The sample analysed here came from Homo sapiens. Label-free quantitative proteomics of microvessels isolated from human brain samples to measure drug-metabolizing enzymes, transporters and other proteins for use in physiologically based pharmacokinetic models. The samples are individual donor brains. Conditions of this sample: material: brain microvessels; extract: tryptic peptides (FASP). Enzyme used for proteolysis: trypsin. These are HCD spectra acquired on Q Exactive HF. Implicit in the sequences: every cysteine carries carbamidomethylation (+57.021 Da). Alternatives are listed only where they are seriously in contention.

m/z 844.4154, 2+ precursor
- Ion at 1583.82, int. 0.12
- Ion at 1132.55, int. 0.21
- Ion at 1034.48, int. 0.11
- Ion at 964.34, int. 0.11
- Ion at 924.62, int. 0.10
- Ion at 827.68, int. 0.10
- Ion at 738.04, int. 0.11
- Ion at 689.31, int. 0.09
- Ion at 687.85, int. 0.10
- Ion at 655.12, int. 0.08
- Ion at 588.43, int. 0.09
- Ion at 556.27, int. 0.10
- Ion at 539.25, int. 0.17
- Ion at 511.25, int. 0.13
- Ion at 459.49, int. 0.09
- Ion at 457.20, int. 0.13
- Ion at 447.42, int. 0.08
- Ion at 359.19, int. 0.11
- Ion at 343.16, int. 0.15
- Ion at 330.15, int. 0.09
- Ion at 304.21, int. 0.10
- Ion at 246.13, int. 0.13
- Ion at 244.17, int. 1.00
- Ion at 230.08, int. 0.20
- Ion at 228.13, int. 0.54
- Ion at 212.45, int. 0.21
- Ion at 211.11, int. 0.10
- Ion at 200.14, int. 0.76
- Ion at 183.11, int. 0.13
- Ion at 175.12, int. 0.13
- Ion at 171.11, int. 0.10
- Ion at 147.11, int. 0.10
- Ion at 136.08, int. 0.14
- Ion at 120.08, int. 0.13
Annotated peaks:
147.11,y1
244.17,y2
359.19,y3
1132.55,y10
228.13,b2
343.16,b3
457.20,b4
556.27,b5
211.11,b2-NH3
539.25,b5-NH3
200.14,a2
230.08,internal DN
Assignment: NLDNVVEDSMLVDPK
Match confidence: very high, 99%
Chemical formula: C71H118N18O27S; Calculated mass: 1686.8135 Da; Bond coverage: 7 of 14; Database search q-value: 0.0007; From protein: Vigilin (HDLBP, Q00341); Location: 796-810; Species: Homo sapiens; Measured neutral mass: 1686.816 Da